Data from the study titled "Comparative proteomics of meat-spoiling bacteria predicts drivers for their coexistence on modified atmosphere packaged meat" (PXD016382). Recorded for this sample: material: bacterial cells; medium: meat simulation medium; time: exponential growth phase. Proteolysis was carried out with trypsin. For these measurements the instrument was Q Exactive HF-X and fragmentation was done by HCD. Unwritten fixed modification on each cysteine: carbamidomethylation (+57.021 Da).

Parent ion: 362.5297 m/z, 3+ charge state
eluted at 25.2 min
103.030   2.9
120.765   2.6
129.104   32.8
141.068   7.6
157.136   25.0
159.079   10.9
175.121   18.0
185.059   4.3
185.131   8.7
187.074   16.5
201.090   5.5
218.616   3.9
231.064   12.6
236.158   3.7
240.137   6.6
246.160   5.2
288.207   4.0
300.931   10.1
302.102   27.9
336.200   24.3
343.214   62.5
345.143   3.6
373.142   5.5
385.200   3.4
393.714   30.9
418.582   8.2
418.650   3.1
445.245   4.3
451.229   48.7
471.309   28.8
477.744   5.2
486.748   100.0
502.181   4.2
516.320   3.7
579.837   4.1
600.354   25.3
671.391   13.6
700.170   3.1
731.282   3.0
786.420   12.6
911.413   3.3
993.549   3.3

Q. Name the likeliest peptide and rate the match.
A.
1) LADDAEKPAR - firm

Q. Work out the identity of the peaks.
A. [(175.121, "y1 +R"), (246.160, "y2 +A"), (343.214, "y3 +P"), (471.309, "y4 +K"), (236.158, "y4++"), (600.354, "y5 +E"), (671.391, "y6 +A"), (336.200, "y6++"), (786.420, "y7 +D"), (393.714, "y7++"), (451.229, "y8++ +D"), (486.748, "y9++ +A"), (185.131, "b2 +LA"), (385.200, "y7-NH3++"), (477.744, "y9-H2O++"), (157.136, "a2"), (159.079, "int. AD-CO"), (187.074, "int. AD"), (201.090, "int. AE"), (231.064, "int. DD"), (302.102, "int. ADD"), (373.142, "int. ADDA")]